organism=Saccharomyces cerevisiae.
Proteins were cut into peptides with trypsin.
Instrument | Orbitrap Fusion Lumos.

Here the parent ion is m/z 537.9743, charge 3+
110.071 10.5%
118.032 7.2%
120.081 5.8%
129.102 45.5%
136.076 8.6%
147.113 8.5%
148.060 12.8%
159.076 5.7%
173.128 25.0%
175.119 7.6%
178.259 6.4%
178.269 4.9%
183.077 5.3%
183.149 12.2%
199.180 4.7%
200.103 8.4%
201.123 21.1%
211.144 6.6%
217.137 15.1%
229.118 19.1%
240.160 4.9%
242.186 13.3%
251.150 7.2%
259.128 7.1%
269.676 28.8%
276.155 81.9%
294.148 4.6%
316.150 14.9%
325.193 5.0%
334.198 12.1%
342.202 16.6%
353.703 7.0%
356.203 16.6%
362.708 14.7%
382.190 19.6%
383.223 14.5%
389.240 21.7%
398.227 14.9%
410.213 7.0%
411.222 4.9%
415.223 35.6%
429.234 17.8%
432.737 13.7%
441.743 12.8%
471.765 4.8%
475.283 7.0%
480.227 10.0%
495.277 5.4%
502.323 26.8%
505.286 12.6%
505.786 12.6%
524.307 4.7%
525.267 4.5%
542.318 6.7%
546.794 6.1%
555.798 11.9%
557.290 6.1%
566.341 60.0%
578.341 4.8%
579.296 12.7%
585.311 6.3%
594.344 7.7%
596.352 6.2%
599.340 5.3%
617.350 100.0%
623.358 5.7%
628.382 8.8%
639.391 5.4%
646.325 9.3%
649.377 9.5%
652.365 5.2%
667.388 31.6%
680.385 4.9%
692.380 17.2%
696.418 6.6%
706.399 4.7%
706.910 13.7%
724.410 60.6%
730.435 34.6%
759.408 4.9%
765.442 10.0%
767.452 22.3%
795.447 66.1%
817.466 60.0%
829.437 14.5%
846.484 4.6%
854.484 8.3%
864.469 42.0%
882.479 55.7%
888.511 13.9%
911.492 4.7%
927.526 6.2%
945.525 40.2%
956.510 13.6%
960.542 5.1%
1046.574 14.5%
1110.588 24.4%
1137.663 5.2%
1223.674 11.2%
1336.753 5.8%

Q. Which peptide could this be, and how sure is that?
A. AQRPITGASLDLIKE - secure, 99%

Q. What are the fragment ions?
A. 617.350 = y5, 276.155 = y2, 795.447 = b8, 724.410 = b7, 566.341 = b5, 817.466 = y7, 882.479 = b9, 864.469 = b9-H2O, 945.525 = y9, 730.435 = y6, 667.388 = b6, 502.323 = y4, 173.128 = internal-SL-CO, 1110.588 = b11, 767.452 = a8, 389.240 = y3, 201.123 = internal-SL, 229.118 = internal-LD, 429.234 = internal-SLDL, 356.203 = b3, 342.202 = internal-LDL, 316.150 = internal-SLD, 398.227 = b8 2+, 362.708 = b7 2+, 1046.574 = y10, 888.511 = y8, 432.737 = b9-H2O 2+, 706.910 = y13 2+, 242.186 = internal-IK, 441.743 = b9 2+, 148.060 = y1, 183.149 = internal-PI-CO, 334.198 = b6 2+, 555.798 = b11 2+, 1223.674 = b12, 649.377 = b6-H2O, 200.103 = b2, 854.484 = a9, 259.128 = y2-NH3, 353.703 = b7-H2O 2+, 696.418 = a7, 211.144 = internal-PI, 546.794 = b11-H2O 2+, 1336.753 = b13, 159.076 = internal-TG, 639.391 = a6, 599.340 = y5-H2O, 183.077 = b2-NH3, 325.193 = b6-H2O 2+, 706.399 = b7-H2O

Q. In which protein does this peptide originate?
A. Large ribosomal subunit protein eL24A (RPL24A, P04449), residues 78 to 92 (other genes whose proteins hold it: 1).

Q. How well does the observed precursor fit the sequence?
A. Theoretical m/z 537.9737; mass error +1.2 ppm.

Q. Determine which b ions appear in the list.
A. b2, b3, b5, b6, b7, b8, b9, b11, b12 and b13.